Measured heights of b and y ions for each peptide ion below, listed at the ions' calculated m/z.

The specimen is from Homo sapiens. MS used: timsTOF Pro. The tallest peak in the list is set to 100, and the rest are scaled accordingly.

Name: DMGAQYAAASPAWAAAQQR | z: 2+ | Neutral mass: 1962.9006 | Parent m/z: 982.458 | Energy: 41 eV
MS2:
431.24(100.0) y3,
998.52(74.5) y9,
503.19(73.9) b5,
737.29(68.2) b7,
303.18(61.1) y2,
1298.66(53.5) y13,
808.33(52.2) b8,
375.13(45.2) b4,
573.31(44.6) y5,
830.43(44.6) y7,
1085.55(43.9) y10,
1227.62(39.5) y12,
304.10(38.2) b3,
644.35(38.2) y6,
1462.64(35.7) b15,
666.26(35.0) b6,
879.37(33.1) b9,
966.40(33.1) b10,
1461.72(24.8) y14,
502.27(18.5) y4,
1156.59(6.4) y11

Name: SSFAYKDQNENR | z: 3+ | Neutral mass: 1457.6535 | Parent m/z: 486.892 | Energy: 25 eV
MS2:
569.27(100.0) y9++,
452.22(90.0) y7++,
642.78(88.0) b11++,
660.31(84.0) y5,
903.43(79.3) y7,
642.80(73.3) y10++,
418.20(70.0) y3,
686.32(69.3) y11++,
775.33(69.3) y6,
393.18(48.7) b4,
532.25(38.0) y4,
533.75(38.0) y8++,
799.36(38.0) b7

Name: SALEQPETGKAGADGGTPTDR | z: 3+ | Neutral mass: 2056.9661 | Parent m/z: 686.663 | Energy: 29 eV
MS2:
765.36(100.0) y16++,
950.46(53.2) y19++,
834.40(42.6) b18++,
391.19(42.1) y3,
946.42(40.3) y10,
488.25(31.9) y4,
401.20(25.9) b4,
529.26(21.8) b5,
652.32(15.7) y14++,
1202.58(4.6) y13

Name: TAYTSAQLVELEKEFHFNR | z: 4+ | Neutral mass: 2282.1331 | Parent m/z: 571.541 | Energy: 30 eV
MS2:
780.91(100.0) y12++,
489.25(85.0) y7++,
849.40(84.3) y6,
425.20(72.1) y6++,
923.98(62.8) y15++,
674.84(60.0) y10++,
724.37(60.0) y11++,
844.94(41.4) y13++,
436.23(40.7) y3,
720.36(38.6) y5,
573.29(27.9) y4,
723.33(27.9) b7,
836.41(27.9) b8,
782.40(25.7) b14++,
1106.54(15.7) y8

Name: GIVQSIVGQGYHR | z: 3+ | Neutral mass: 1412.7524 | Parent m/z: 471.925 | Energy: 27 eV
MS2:
717.34(100.0) y6,
816.41(94.7) y7,
532.26(85.7) y4,
475.24(75.2) y3,
508.77(70.7) y9++,
622.33(68.4) y11++,
408.71(65.4) y7++,
312.18(50.4) y2,
485.27(41.4) b5,
1016.53(34.6) y9,
660.32(30.1) y5,
929.50(27.1) y8